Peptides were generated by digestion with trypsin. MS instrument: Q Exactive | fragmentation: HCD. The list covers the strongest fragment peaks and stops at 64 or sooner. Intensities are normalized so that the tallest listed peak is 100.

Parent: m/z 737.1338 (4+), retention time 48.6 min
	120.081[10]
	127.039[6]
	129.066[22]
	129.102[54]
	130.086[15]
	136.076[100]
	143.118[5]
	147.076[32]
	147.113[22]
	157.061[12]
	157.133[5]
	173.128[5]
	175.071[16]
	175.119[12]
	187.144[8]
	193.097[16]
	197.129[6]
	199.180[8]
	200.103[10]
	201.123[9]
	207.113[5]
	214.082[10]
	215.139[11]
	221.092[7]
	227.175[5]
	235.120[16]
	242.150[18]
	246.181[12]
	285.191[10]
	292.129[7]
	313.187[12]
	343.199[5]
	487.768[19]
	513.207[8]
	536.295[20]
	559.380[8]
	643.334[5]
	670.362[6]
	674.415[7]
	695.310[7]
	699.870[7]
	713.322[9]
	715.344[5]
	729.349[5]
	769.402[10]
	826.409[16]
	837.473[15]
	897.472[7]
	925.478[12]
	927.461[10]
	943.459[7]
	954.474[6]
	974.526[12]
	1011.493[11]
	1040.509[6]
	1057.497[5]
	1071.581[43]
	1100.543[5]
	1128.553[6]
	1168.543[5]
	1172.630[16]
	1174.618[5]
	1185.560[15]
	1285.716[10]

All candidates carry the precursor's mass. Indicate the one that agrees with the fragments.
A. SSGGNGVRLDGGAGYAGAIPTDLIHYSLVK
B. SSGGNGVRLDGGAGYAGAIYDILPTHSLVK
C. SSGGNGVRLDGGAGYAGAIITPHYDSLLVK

Answer: C
b and y ions with a match: 10 for A, 9 for B and 15 for C.

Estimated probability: 0.99
Fragment annotation: 147.113 y1, 246.181 y2, 559.380 y5, 837.473 y7, 974.526 y8, 487.768 y8(2+), 1071.581 y9, 536.295 y9(2+), 1172.630 y10, 1285.716 y11, 175.071 b2, 715.344 b8, 943.459 b10, 1057.497 b12, 1185.560 b14, 129.102 y1-18, 130.086 y1-17, 157.061 b2-18, 214.082 b3-18, 1168.543 b14-17, 147.076 a2, 129.066 internal-GA, 173.128 internal-SL-28, 187.144 internal-IT-28, 193.097 internal-GY-28, 197.129 internal-IT-18, 199.180 internal-II-28, 200.103 internal-AGA, 201.123 internal-SL, 215.139 internal-IT, 221.092 internal-GY, 227.175 internal-II, 235.120 internal-PH, 242.150 internal-GAI, 292.129 internal-AGY, 313.187 internal-AGAI, 513.207 internal-PHYD, 713.322 internal-PHYDSL, 136.076 imm(Y)